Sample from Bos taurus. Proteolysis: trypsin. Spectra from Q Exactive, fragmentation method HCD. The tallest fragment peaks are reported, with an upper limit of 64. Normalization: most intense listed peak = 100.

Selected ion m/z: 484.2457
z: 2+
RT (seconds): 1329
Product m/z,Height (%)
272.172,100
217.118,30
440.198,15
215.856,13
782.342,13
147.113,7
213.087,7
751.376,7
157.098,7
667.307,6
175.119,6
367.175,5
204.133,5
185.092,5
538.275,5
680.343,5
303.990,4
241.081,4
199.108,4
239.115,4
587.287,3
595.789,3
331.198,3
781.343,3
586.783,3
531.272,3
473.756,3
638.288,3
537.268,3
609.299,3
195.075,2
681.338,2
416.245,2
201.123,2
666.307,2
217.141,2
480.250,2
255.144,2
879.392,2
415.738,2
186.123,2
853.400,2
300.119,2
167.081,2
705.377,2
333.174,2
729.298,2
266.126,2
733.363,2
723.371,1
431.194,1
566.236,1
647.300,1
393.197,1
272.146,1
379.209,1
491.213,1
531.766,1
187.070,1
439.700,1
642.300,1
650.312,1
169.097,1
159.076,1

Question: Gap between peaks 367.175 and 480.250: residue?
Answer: With a residue mass of 113.084, leucine or isoleucine (L/I) matches the gap of 113.075.

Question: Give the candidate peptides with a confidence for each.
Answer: {"THQIEAAPT": "99%"}

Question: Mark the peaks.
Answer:
ion	m/z
y2+	217.118
b7+	751.376
b3+	367.175
b6+	680.343
y2-H2O+	199.108
b2+	239.115
b5+	609.299
b4+	480.250
b7-H2O+	733.363

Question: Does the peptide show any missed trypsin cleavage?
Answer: Missed sites: 0.

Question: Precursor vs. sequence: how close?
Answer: Calculation gives m/z 484.2458, hence an error of -0.2 ppm.

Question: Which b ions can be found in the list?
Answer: b2, b3, b4, b5, b6 and b7.

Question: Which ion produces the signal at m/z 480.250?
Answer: m/z 480.250 represents b4+, namely the first 4 residues (THQI), charge 1+.